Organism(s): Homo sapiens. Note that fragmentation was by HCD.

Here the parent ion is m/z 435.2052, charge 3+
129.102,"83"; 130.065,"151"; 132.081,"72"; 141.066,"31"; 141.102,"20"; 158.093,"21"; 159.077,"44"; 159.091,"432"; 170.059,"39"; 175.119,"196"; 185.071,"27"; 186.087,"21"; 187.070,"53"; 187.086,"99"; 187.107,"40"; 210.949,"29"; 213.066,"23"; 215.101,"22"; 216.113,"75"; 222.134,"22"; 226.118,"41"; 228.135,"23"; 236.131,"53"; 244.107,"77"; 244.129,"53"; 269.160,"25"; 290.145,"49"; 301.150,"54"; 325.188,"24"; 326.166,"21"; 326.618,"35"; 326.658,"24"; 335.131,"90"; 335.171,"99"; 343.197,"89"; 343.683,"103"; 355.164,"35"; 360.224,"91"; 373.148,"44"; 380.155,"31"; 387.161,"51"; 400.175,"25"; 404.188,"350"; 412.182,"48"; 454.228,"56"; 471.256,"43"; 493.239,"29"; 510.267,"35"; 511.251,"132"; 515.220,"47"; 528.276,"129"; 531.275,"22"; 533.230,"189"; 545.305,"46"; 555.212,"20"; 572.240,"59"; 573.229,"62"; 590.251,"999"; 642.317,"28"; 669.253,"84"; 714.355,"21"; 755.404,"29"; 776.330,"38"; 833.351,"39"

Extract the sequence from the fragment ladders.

A precursor at m/z 435.2052 with charge 3+ means a neutral mass of 1302.594 Da.

y ladder, starting at 19.018 for water plus a proton, read from the C-terminus:
y1 175.119: +156.101 = R
y2 290.145: +115.026 = D
y3 404.188: +114.043 = N
y4 533.230: +129.042 = E
y5 590.251: +57.021 = G
y6 776.330: +186.079 = W
y7 833.351: +57.021 = G
Step from the last y ion to MH+: 470.25 = an open gap

b ions read from the N-terminal end; the starting point is a proton (1.007):
b2 244.129: +243.122 = a gap that could be D + K, or R + S
b3 343.197: +99.068 = V
b4 471.256: +128.059 = Q
b5 528.276: +57.020 = G
b6 714.355: +186.079 = W

Putting the steps together: [243.122]VQGWGENDR. This is not a full sequence.

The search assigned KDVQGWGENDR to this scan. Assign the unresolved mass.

KD accounts for the 243.122 gap (calc. 243.122).
Whole peptide: calculated 1302.595 Da, measured 1302.594.

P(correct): 99%
Identified fragments: y1 175.119 | y2 290.145 | y3 404.188 | y4 533.230 | y5 590.251 | y6 776.330 | y7 833.351 | b2 244.129 | b3 343.197 | b4 471.256 | b4^2+ 236.131 | b5 528.276 | b6 714.355 | y1-17 158.093 | y3-17 387.161 | y4-18 515.220 | y5-18 572.240 | y5-17 573.229 | y6-17^2+ 380.155 | b2-18 226.118 | b3-18 325.188 | b3-17 326.166 | b4-17 454.228 | b5-18 510.267 | b5-17 511.251 | internal GE-28 159.077 | internal QG 186.087 | internal GE 187.070 | internal DV-28 187.107 | internal DV 215.101 | internal GW-28 216.113 | internal VQ 228.135 | internal GW 244.107 | internal WGE 373.148 | immonium W 159.091